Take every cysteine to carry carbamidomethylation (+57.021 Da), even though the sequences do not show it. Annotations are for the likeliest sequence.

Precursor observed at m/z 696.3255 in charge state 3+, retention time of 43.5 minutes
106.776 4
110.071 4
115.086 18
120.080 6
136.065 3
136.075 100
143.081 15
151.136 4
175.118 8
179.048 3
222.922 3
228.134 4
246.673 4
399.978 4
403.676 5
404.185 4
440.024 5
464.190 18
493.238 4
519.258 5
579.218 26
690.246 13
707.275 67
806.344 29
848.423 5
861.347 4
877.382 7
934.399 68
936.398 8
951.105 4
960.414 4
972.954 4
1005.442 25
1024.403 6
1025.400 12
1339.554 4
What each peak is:
  175.118 y1 +R
  464.190 y3 +CE
  579.218 y4 +D
  707.275 y5 +Q
  806.344 y6 +V
  403.676 y6++
  877.382 y7 +A
  934.399 y8 +G
  1005.442 y9 +A
  1339.554 y12 +GNY
  972.954 y17++
  143.081 b2 +AA
  690.246 y5-NH3
  115.086 a2
  228.134 internal-VQ
  493.238 internal-AYSK(+43.01)
  136.075 Imm-Y
Candidates:
#1 AAAYSK(+43.01)LGNYAGAVQDCER - 50%
#2 (+43.01)-AAAYSKLGNYAGAVQDCER - 45%
The peaks do not settle the modification site.
Protein match: Small glutamine-rich tetratricopeptide repeat-containing protein alpha (SGTA, O43765); Measured neutral mass: 2085.955 Da

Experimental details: The sample analysed here came from Homo sapiens. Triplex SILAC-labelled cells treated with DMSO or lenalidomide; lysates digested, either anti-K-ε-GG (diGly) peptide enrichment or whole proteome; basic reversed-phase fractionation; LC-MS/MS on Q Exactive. Sample conditions: extract: diGly (K-epsilon-GG) ubiquitin remnant enrichment; method: triplex SILAC (light/medium/heavy), basic reversed-phase fractionation, Q Exactive; silac mix: light lenalidomide 1 uM, medium lenalidomide 0.1 uM, heavy DMSO; fraction: 4. Proteolysis was carried out with trypsin. Precursors were fragmented using HCD.